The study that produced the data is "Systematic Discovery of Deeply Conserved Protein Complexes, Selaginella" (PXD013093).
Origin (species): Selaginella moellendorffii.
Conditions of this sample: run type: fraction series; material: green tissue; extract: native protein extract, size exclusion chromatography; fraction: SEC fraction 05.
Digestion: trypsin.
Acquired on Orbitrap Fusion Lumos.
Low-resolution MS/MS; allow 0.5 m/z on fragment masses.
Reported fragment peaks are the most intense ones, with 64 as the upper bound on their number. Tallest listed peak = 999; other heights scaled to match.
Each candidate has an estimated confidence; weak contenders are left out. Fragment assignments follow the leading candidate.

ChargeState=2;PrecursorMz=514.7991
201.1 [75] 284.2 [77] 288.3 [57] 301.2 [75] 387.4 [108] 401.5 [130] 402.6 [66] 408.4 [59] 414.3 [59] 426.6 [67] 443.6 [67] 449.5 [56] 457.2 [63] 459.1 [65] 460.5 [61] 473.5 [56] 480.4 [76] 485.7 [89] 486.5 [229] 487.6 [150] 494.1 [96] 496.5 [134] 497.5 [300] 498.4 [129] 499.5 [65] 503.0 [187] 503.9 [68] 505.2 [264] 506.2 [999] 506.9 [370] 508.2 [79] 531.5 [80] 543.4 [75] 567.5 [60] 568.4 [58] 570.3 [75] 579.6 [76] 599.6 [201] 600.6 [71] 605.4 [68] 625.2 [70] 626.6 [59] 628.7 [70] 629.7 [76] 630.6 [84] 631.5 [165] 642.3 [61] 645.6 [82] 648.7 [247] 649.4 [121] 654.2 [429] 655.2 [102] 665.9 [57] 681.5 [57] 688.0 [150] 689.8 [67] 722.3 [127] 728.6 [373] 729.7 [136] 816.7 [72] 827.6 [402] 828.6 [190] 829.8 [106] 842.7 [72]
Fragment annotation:
y3 +LVR: 387.4
y4 +V: 486.5
y5 +I: 599.6
y6 +E: 728.6
y7 +N: 842.7
b2 +WN: 301.2
b4 +EI: 543.4
b5 +V: 642.3
b2-NH3: 284.2
parent-H2O++: 506.2
y5 iso1: 600.6
y6 iso1: 729.7
Sequence: WNEIVLVR
How sure: 0.95
Elemental formula: C48H77N13O12 | Monoisotopic mass: 1027.5815 Da | Mass error: +2.1 ppm | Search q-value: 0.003 | Precursor neutral mass: 1027.584 Da